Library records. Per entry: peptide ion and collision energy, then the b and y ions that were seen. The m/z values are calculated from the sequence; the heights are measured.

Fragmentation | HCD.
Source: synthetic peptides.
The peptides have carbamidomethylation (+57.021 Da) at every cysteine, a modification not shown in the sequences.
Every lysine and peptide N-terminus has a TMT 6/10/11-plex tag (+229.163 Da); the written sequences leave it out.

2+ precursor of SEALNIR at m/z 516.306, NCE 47
175.119 949 y1
288.203 110 y2
317.202 160 b1
402.246 60 y3
446.245 599 b2
515.330 40 y4
517.282 999 b3
586.367 190 y5
630.366 400 b4
715.410 50 y6
744.409 280 b5

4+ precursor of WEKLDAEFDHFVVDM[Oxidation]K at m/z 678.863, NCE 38
319.673 10 y3²⁺
376.276 90 y1
416.250 10 b1
451.779 20 b3²⁺
508.321 20 b4²⁺
523.311 90 y2
545.292 20 b2
560.805 10 y7²⁺
565.834 240 b5²⁺
577.303 370 b10³⁺
601.353 70 b6²⁺
626.326 90 b11³⁺
638.338 110 y3
659.349 50 b12³⁺
665.874 190 b7²⁺
737.406 120 y4
739.408 80 b8²⁺
796.922 999 b9²⁺
836.475 60 y5
865.451 90 b10²⁺
983.543 10 y6

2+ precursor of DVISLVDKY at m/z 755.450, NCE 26
345.197 270 b1
444.266 380 b2
539.339 999 y2
557.350 440 b3
644.382 180 b4
654.366 270 y3
664.913 490 b8²⁺
753.434 270 y4
757.466 270 b5
856.534 250 b6
866.518 160 y5
953.551 500 y6
971.561 919 b7
1066.635 350 y7
1165.703 200 y8

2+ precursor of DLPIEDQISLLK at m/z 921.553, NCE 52
345.197 999 b1
376.276 100 y1
458.281 150 b2
489.360 30 y2
555.334 50 b3
668.418 20 b4
689.476 10 y4
797.461 10 b5
912.488 30 b6

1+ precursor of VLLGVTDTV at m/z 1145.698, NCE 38
219.134 30 y2
329.239 999 b1
442.323 909 b2
555.407 370 b3
612.428 559 b4
711.497 120 b5
812.544 30 b6
927.571 80 b7

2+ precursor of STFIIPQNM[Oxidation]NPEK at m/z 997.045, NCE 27
317.202 62 b1
376.276 156 y1
418.250 62 b2
565.318 187 b3
601.805 125 y8²⁺
602.371 219 y3
658.348 31 y9²⁺
678.402 531 b4
716.414 62 y4
791.486 999 b5
1202.604 375 y8
1315.688 62 y9

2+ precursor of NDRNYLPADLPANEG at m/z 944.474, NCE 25
319.125 100 y3
344.213 30 b1
390.162 20 y4
459.240 150 b2
487.215 739 y5
551.796 20 b7²⁺
587.314 20 b8²⁺
600.299 500 y6
615.341 20 b3
644.828 999 b9²⁺
701.370 440 b10²⁺
729.384 20 b4
749.896 150 b11²⁺
785.415 250 b12²⁺
842.436 310 b13²⁺
883.416 320 y9
892.447 60 b5
906.958 629 b14²⁺
996.500 30 y10
1005.531 400 b6
1173.621 40 b8
1288.648 460 b9
1401.732 280 b10
1429.707 30 y13
1569.822 20 b12

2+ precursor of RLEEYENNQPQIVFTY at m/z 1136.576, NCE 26
182.081 10 y1
283.129 90 y2
386.271 30 b1
430.197 50 y3
529.266 20 y4
628.398 30 b3
642.350 20 y5
703.349 90 b9²⁺
751.875 30 b10²⁺
757.441 40 b4
815.905 430 b11²⁺
867.461 160 y7
872.447 719 b12²⁺
920.504 30 b5
921.981 999 b13²⁺
995.520 480 y8
1046.039 280 b15²⁺
1049.547 30 b6
1163.589 10 b7
1277.632 30 b8
1405.691 160 b9
1743.886 10 b12

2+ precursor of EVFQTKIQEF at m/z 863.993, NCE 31
166.086 40 y1
359.213 709 b1
423.187 30 y3
458.281 490 b2
536.271 10 y4
596.361 679 b6²⁺
605.350 320 b3
652.903 619 b7²⁺
716.932 839 b8²⁺
733.408 320 b4
781.453 999 b9²⁺
834.456 190 b5
893.529 190 y5
994.577 250 y6
1122.636 170 y7
1191.714 60 b6
1269.704 270 y8
1304.798 50 b7
1368.772 200 y9

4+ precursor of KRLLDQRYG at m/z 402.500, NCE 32
239.103 70 y2
248.515 90 b2³⁺
286.209 20 b3³⁺
294.218 50 b1²⁺
323.904 70 b4³⁺
362.246 999 b5³⁺
372.268 20 b2²⁺
395.204 50 y3
404.932 120 b6³⁺
428.810 20 b3²⁺
456.966 20 b7³⁺
485.352 20 b4²⁺
523.262 659 y4
542.866 50 b5²⁺
606.895 40 b6²⁺
638.289 140 y5
751.373 30 y6
864.457 20 y7

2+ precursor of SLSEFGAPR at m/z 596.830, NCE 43
175.119 490 y1
272.172 509 y2
317.202 679 b1
343.209 94 y3
400.230 189 y4
430.286 377 b2
517.318 415 b3
547.299 547 y5
646.361 999 b4
676.341 75 y6
763.373 170 y7
793.429 264 b5
850.451 603 b6
876.457 94 y8
921.488 132 b7

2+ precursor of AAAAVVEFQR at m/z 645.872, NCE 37
175.119 622 y1
301.207 410 b1
303.178 82 y2
372.244 328 b2
443.282 360 b3
450.246 459 y3
514.319 786 b4
579.289 82 y4
613.387 999 b5
678.357 131 y5
712.456 540 b6
777.425 98 y6
841.498 590 b7
848.462 197 y7
919.500 229 y8
988.567 98 b8
990.537 426 y9